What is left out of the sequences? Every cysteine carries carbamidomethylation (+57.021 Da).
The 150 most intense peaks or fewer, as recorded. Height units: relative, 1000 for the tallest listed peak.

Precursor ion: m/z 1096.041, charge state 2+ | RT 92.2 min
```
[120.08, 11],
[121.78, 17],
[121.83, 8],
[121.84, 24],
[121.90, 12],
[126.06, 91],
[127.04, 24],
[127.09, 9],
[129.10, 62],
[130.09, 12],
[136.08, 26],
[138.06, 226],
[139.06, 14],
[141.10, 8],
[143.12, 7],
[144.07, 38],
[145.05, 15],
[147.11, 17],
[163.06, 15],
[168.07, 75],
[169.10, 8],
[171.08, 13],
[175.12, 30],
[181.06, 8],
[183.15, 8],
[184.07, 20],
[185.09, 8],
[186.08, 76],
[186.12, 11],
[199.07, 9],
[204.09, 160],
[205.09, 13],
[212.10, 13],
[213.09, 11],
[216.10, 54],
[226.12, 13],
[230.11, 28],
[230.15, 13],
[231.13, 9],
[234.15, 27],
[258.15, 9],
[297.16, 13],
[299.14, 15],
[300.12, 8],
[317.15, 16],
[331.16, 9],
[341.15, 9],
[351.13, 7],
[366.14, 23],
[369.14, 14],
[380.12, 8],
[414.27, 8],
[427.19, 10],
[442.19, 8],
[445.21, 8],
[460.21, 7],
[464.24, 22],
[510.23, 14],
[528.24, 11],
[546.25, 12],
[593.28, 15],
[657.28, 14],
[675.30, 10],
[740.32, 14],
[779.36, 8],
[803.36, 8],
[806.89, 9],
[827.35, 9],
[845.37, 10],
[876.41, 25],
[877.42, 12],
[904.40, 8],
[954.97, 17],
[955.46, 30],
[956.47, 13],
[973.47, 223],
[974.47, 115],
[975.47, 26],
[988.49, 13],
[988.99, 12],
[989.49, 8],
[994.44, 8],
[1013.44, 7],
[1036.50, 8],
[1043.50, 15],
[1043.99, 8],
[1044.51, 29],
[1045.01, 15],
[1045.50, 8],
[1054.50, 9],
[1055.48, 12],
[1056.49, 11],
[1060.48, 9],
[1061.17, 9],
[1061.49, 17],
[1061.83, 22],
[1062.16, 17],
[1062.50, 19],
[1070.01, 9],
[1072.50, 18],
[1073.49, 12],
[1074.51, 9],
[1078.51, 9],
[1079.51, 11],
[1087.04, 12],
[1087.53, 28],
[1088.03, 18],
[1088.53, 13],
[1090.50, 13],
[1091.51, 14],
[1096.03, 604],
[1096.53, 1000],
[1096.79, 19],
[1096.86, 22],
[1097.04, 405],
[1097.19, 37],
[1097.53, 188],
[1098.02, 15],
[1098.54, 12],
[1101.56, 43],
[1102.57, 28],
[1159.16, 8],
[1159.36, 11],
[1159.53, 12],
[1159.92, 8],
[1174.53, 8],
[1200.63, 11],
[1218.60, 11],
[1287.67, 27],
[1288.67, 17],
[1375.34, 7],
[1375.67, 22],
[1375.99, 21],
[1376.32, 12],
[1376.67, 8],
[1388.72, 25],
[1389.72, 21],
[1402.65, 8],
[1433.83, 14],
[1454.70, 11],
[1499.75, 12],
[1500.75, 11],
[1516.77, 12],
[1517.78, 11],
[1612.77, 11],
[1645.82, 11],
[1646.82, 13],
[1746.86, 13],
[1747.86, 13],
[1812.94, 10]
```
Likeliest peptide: SQTQTEQTSVKPPWETESK
How sure: high, 99%
Also possible: -
PTMs: none; Elemental formula: C93H147N25O36; Monoisotopic mass: 2190.0441 Da; Explained intensity: 63%; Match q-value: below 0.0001; Measured neutral mass: 2190.067 Da
Peaks accounted for: y1-H2O at 129.10, y1-NH3 at 130.09, y1 at 147.11, b2-NH3 at 199.07, b2 at 216.10, y2 at 234.15, b3-H2O at 299.14, b3-NH3 at 300.12, b3 at 317.15, int. TQT at 331.16, b4-H2O at 427.19, b4 at 445.21, int. TQTE at 460.21, y4 at 464.24, int. PPWE at 510.23, b5-H2O at 528.24, b5 at 546.25, y5 at 593.28, b6-H2O at 657.28, b6 at 675.30, int. PPWETE at 740.32, y6 at 779.36, b7 at 803.36, y7 at 876.41, y7 13C at 877.42, b8 at 904.40, y8-H2O at 955.46, y8-H2O 13C at 956.47, y8 at 973.47, y8 13C at 974.47, y8 13C2 at 975.47, y17++ at 988.49, y17++ 13C at 988.99, y17++ 13C2 at 989.49, b10-H2O at 1072.50, b10-H2O 13C at 1073.49, precursor-H2O++ at 1087.04, precursor-H2O++ 13C at 1087.53, precursor-H2O++ 13C2 at 1088.03, precursor-H2O++ 13C3 at 1088.53, b10 at 1090.50, b10 13C at 1091.51, precursor++ at 1096.03, precursor++ 13C at 1096.53, precursor++ 13C2 at 1097.04, y9 at 1101.56, y9 13C at 1102.57, y10 at 1200.63, b11 at 1218.60, y11 at 1287.67, y11 13C at 1288.67, y12 at 1388.72, y12 13C at 1389.72, y13-NH3 at 1499.75, y13-NH3 13C at 1500.75, y13 at 1516.77, y13 13C at 1517.78, y14 at 1645.82, y14 13C at 1646.82, y15 at 1746.86, y15 13C at 1747.86

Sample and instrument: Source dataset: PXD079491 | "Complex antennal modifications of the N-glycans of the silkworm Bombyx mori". The sample is from Bombyx mori. Sample conditions: extract: HILIC glycopeptide enrichment, trypsin in-solution digest. Enzyme: trypsin. Acquisition details: instrument Q Exactive HF, fragmentation HCD.